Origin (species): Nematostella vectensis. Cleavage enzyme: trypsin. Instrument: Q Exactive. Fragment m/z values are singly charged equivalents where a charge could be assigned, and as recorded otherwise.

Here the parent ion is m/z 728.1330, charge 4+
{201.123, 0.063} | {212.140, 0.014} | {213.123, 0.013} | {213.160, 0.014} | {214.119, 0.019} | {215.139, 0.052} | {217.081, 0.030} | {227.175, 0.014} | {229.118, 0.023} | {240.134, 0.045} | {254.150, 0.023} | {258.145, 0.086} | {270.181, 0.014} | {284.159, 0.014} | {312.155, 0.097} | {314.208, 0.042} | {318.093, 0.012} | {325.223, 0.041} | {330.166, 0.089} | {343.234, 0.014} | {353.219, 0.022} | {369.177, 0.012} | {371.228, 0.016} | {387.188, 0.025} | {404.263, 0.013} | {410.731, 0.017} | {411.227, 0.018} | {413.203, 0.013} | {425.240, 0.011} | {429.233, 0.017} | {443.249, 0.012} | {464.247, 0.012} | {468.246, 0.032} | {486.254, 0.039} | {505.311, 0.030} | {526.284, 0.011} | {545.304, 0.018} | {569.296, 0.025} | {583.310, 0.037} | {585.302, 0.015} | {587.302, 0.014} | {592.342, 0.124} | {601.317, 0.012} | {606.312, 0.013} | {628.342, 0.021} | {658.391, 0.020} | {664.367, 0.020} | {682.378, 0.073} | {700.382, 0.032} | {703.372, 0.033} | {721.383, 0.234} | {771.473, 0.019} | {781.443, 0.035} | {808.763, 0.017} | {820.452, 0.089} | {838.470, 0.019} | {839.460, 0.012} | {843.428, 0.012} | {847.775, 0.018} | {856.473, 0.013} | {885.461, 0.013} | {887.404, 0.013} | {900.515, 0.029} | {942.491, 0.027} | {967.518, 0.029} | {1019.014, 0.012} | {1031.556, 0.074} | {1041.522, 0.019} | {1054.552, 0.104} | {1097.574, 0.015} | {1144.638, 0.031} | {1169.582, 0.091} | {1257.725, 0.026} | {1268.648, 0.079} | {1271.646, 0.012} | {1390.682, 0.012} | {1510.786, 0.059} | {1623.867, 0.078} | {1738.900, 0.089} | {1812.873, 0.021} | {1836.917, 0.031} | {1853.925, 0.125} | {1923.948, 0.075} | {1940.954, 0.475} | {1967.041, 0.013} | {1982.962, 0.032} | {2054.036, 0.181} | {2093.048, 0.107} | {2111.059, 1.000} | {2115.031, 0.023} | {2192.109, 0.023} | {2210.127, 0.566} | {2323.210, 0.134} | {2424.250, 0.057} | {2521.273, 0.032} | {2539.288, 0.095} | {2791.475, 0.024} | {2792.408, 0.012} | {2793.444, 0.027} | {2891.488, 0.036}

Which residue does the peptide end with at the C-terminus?
It is lysine (K).

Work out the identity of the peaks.
y_3	404.263
y_4	505.311
y_5	592.342
y_6	721.383
y_7	820.452
y_7++	410.731
y_8	967.518
y_9	1054.552
y_10	1169.582
y_11	1268.648
y_13	1510.786
y_14	1623.867
y_15	1738.900
y_16	1853.925
y_17	1940.954
y_18	2054.036
y_19	2111.059
y_20	2210.127
y_21	2323.210
y_22	2424.250
y_22+++	808.763
y_23	2539.288
b_3	258.145
b_4	371.228
b_5	486.254
b_6	587.302
b_7	700.382
b_9	856.473
y_6-H2O	703.372
y_17-NH3	1923.948
y_18-NH3++	1019.014
y_19-H2O	2093.048
y_20-H2O	2192.109
y_23-H2O	2521.273
y_26-H2O	2792.408
b_3-H2O	240.134
b_4-H2O	353.219
b_5-H2O	468.246
b_6-H2O	569.296
b_7-H2O	682.378
b_8-H2O	781.443
b_9-H2O	838.470
a_4	343.234
int. LS	201.123
int. LV	213.160
int. TL	215.139
int. DT	217.081
int. LD	229.118
int. LVG	270.181
int. TLD-H2O	312.155
int. TLV	314.208
int. SDD	318.093
int. TLD	330.166
int. GTLD	387.188
int. DTLV	429.233
int. LDTL	443.249

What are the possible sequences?
VGTLDTLVGLSDDLNKVDSFVESTTRK (secure)

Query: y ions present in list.
y3, y4, y5, y6, y7, y8, y9, y10, y11, y13, y14, y15, y16, y17, y18, y19, y20, y21, y22 and y23.

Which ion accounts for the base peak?
m/z 2111.059 is y_19: the last 19 residues (GLSDDLNKVDSFVESTTRK), charge 1+.